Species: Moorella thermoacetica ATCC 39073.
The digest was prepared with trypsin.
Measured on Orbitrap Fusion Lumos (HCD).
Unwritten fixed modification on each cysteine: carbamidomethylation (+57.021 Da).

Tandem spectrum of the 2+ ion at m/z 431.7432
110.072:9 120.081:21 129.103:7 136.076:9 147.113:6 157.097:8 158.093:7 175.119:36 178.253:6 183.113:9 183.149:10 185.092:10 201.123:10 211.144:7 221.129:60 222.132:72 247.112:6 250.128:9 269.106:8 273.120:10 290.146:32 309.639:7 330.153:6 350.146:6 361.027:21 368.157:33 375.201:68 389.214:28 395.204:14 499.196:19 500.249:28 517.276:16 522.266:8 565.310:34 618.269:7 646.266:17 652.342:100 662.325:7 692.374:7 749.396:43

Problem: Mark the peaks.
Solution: 136.076 [imm(Y)], 158.093 [y1-NH3], 175.119 [y1], 183.149 [a2], 211.144 [b2], 375.201 [y7^2], 395.204 [y3], 565.310 [y5], 652.342 [y6], 749.396 [y7]

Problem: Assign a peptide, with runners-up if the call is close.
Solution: LPSGLGYR (very strong)
Likely co-fragmented peptide: TEHMFMQVDR, 3+, precursor 431.86. Ions: 290.146 [y2], 368.157 [b3], 389.214 [y3], 499.196 [b4], 517.276 [y4], 646.266 [b5]